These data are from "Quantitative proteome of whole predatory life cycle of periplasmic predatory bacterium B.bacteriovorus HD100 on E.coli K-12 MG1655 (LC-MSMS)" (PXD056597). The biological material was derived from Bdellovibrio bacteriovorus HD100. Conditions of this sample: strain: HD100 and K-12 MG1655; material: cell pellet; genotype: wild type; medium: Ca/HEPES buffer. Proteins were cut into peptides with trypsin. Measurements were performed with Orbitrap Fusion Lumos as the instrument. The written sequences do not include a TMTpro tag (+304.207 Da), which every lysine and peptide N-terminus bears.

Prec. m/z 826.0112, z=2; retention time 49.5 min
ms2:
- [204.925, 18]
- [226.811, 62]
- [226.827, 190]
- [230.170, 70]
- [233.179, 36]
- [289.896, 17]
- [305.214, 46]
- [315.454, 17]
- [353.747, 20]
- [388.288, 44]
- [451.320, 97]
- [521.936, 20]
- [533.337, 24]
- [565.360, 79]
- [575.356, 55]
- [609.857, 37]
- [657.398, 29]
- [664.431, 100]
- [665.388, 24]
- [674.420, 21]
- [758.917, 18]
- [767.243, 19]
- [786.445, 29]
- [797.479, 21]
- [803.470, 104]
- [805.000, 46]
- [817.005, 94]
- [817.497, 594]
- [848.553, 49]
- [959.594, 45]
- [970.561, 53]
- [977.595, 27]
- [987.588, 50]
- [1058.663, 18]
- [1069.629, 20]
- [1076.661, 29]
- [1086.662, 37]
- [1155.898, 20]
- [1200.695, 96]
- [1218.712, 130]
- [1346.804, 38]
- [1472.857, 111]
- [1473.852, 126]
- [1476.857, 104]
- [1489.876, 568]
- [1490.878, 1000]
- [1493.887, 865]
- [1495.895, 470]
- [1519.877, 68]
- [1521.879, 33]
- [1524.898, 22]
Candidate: NRVEAIVNK
Assignment confidence: 99%
PTMs: only the fixed ones
Calculated mass: 1650.0074 Da
Precursor error: +0.3 ppm
Intensity explained: 28%
Bond coverage: 6 of 8
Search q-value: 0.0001
Source protein: Pmm protein (pmm, Q6MRQ8)
Neutral mass: 1650.008 Da
Ions assigned: 305.214 is whole tag | 451.320 is y1 | 565.360 is y2 | 575.356 is b2 | 657.398 is b3-17 | 664.431 is y3 | 674.420 is b3 | 786.445 is b4-17 | 803.470 is b4 | 817.005 is prec-18(2+) | 817.497 is prec-17(2+) | 848.553 is y5 | 959.594 is y6-18 | 970.561 is b6-17 | 977.595 is y6 | 987.588 is b6 | 1058.663 is y7-18 | 1069.629 is b7-17 | 1076.661 is y7 | 1086.662 is b7 | 1200.695 is b8